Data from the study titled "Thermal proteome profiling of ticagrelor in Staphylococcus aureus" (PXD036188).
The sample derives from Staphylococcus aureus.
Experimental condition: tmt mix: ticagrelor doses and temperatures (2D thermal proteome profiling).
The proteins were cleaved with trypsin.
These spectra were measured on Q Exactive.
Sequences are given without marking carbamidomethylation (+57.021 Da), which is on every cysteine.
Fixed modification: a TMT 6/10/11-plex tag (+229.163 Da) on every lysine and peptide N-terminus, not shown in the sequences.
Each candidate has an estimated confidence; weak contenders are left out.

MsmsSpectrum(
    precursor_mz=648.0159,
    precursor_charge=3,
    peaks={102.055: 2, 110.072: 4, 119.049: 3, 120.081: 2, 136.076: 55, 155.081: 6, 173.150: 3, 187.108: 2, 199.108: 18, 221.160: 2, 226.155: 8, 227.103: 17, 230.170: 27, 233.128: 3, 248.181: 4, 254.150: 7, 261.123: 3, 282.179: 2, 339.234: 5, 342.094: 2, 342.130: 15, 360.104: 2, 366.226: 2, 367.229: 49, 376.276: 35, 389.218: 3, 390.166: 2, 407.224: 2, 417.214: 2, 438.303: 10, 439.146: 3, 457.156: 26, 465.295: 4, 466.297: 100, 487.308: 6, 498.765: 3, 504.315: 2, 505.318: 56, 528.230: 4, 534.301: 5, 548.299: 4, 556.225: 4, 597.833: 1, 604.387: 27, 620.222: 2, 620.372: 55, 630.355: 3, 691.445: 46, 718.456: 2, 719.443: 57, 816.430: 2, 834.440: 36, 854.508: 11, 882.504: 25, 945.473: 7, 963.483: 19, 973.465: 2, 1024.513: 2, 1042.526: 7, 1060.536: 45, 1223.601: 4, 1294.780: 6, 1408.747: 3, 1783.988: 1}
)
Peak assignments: 102.055: imm. E | 110.072: imm. H | 136.076: imm. Y | 155.081: internal PG | 199.108: internal PE-CO | 227.103: internal PE | 230.170: intact tag | 233.128: internal YP-CO | 254.150: internal VPG | 261.123: internal YP | 282.179: b3²⁺ | 339.234: a1 | 342.094: internal EDD-H2O | 342.130: internal PED | 360.104: internal EDD | 367.229: b1 | 376.276: y1 | 390.166: internal YPE | 417.214: internal PGVY | 438.303: a2 | 457.156: internal PEDD | 466.297: b2 | 487.308: y2-H2O | 505.318: y2 | 556.225: internal PEDDV | 604.387: y3 | 620.372: b4 | 691.445: a5 | 719.443: b5 | 816.430: y5-H2O | 834.440: y5 | 854.508: a6 | 882.504: b6 | 945.473: y6-H2O | 963.483: y6 | 1042.526: y7-H2O | 1060.536: y7 | 1223.601: y8
Ranking:
1. HVPGVYPEDDVEK - 0.99
Mods: only the fixed ones
Explained intensity: 91%
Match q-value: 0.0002
Precursor neutral mass: 1941.026 Da
Residues whose order the peaks leave open: none